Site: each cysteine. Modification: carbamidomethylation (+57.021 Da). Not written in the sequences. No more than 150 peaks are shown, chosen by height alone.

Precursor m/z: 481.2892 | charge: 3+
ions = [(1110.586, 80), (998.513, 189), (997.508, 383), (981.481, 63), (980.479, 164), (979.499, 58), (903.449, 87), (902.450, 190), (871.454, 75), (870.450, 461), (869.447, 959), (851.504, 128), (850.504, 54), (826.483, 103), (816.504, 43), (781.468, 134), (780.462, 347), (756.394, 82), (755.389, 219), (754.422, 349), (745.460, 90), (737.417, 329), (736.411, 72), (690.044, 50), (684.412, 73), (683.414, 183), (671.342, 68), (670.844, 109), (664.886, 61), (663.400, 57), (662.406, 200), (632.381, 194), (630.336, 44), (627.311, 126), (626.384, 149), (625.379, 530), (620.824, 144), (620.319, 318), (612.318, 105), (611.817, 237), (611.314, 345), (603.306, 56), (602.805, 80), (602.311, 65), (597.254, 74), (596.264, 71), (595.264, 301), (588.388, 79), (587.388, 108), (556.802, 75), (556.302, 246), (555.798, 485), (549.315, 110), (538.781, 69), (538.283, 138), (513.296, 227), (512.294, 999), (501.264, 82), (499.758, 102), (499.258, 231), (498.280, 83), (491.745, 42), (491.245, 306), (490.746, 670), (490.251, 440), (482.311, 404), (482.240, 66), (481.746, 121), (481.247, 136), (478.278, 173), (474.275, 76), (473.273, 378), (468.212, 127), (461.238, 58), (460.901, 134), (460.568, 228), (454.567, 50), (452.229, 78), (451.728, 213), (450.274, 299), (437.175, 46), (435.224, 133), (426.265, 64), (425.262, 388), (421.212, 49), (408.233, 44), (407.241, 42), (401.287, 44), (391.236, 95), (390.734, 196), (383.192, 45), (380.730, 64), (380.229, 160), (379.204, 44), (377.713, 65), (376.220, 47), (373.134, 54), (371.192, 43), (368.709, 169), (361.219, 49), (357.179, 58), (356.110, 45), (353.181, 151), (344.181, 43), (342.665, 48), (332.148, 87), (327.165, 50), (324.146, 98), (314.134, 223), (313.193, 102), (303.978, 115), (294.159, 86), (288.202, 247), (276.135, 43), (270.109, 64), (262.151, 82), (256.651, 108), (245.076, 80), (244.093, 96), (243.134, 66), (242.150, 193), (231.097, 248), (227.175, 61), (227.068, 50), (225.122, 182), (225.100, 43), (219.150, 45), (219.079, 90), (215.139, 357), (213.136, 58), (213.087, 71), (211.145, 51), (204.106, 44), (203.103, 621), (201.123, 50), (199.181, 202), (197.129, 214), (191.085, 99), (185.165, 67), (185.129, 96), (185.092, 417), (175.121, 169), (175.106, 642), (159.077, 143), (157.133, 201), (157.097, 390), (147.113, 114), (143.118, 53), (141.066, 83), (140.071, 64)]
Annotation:
mz,ion
147.113,y(1)
157.133,a(2)
185.129,b(2)
201.123,y(2)-NH3
376.220,y(4)
380.229,b(8) 2+
380.730,b(8) 2+ M+1
390.734,y(8) 2+
391.236,y(8) 2+ M+1
473.273,y(5)
474.275,y(5) M+1
478.278,b(5)
662.406,b(7)
664.886,y(14) 2+
683.414,y(7)
684.412,y(7) M+1
780.462,y(8)
781.468,y(8) M+1
851.504,y(9)
Likeliest peptide: LAVGHLAPPLPTGAK [0.90]
Precursor mass error: +0.3 ppm
Explained intensity: 11%
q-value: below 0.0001
Protein: Lanosterol 14-alpha demethylase (CYP51A1, Q4PJW3)
Taxon: Bos taurus
Neutral mass: 1440.846 Da
Probably mixed in: TTELQDELSHLR/3 at m/z 481.25, with y(1) 175.121, b(2) 203.103, y(2) 288.202, b(3) 332.148, y(3) 425.262, y(4) 512.294, y(5) 625.379, y(6) 754.422, y(7) 869.447, y(8) 997.508, y(9) 1110.586

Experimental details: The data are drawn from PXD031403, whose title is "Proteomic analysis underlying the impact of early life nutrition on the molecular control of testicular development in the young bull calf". The sample under study is from Bos taurus. Experimental condition: material: testes parenchyma. Protease for the digest: trypsin. Mass spectrometer Q Exactive, fragmentation HCD.